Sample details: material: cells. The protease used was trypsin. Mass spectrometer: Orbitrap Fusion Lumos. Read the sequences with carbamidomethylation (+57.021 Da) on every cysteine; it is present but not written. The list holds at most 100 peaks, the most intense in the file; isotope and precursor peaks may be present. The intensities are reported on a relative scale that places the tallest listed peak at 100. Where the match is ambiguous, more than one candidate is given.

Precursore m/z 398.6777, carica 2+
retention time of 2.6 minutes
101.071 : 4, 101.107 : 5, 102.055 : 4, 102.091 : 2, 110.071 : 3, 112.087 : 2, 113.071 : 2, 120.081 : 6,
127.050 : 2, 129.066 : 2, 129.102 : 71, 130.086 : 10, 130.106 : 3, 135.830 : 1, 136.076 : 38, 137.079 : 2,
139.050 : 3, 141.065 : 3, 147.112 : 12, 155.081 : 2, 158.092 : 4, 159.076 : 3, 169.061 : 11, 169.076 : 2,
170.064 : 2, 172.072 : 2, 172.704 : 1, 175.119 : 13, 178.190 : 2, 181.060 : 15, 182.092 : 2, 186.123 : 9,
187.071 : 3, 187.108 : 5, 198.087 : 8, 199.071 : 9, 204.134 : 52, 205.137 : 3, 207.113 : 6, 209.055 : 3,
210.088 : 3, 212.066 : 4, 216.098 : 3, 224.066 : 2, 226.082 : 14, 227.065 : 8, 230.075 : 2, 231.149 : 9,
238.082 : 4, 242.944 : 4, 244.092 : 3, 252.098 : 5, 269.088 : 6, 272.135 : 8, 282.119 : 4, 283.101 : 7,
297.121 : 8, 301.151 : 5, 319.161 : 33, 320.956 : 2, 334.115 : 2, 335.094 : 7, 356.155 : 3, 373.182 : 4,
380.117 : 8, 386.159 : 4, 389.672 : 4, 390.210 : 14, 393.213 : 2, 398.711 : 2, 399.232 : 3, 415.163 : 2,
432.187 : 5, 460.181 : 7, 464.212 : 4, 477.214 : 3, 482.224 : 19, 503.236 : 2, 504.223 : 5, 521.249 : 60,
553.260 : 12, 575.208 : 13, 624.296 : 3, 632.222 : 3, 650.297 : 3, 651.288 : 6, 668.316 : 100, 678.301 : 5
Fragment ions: 147.112 y1 | 204.134 y2 | 319.161 y3 | 482.224 y4 | 553.260 y5 | 244.092 b2 | 129.102 y1-18 | 130.086 y1-17 | 186.123 y2-18 | 187.108 y2-17 | 301.151 y3-18 | 464.212 y4-18 | 226.082 b2-18 | 227.065 b2-17 | 297.121 b3-18 | 460.181 b4-18 | 575.208 b5-18 | 101.071 a1 | 216.098 a2 | 389.672 p-18(2+) | 101.107 imm. K | 136.076 imm. Y | 130.106 y1-18 13C | 137.079 imm. Y 13C | 205.137 y2 13C
ID: QDAYDGK (99%)
Formula: C33H49N9O14; Calculated monoisotopic mass: 795.3399 Da; Precursor mass error: +1.2 ppm; Share of listed intensity explained: 45%; Bonds covered: 5 of 6; Order not shown by the fragments: Q1-D2